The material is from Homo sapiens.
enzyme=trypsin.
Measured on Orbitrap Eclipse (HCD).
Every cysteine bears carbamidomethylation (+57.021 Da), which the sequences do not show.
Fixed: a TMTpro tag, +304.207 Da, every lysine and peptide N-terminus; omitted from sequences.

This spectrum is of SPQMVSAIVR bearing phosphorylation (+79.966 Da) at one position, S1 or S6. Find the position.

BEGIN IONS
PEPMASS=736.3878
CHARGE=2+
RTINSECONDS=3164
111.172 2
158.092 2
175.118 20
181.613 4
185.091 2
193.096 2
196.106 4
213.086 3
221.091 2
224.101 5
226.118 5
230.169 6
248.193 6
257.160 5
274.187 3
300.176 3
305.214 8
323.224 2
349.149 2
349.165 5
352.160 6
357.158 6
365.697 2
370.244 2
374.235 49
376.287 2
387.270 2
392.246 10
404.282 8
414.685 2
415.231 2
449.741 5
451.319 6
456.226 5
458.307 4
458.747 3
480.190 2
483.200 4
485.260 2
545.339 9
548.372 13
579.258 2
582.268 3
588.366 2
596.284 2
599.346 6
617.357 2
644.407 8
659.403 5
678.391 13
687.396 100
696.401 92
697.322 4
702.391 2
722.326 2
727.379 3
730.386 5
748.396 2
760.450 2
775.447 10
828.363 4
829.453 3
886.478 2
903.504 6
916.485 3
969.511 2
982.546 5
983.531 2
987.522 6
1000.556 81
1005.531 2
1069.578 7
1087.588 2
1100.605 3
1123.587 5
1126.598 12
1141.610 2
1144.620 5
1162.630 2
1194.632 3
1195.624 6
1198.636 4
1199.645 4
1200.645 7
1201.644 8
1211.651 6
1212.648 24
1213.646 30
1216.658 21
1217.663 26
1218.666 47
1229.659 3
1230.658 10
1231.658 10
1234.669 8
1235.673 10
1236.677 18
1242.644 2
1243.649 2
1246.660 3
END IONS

The modification is on S1: S[Phospho]PQMVSAIVR. Evidence: y5 at 545.339, y7 at 775.447 and y9 at 1000.556. Fits S1. Does not fit S6.

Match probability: 0.99
Marked peaks:
175.118  y1 +R
274.187  y2 +V
387.270  y3 +I
458.307  y4 +A
545.339  y5 +S
644.407  y6 +V
775.447  y7 +M
903.504  y8 +Q
1000.556  y9 +P
697.322  b3 +S[Phospho]PQ
828.363  b4 +M
158.092  y1-NH3
257.160  y2-NH3
370.244  y3-NH3
886.478  y8-NH3
982.546  y9-H2O
983.531  y9-NH3
599.346  b3-H3PO4
730.386  b4-H3PO4
829.453  b5-H3PO4
916.485  b6-H3PO4
987.522  b7-H3PO4
1100.605  b8-H3PO4
687.396  prec-H3PO4^2
727.379  prec-H2O^2
357.158  int PQM
456.226  int PQMV
305.214  intact tag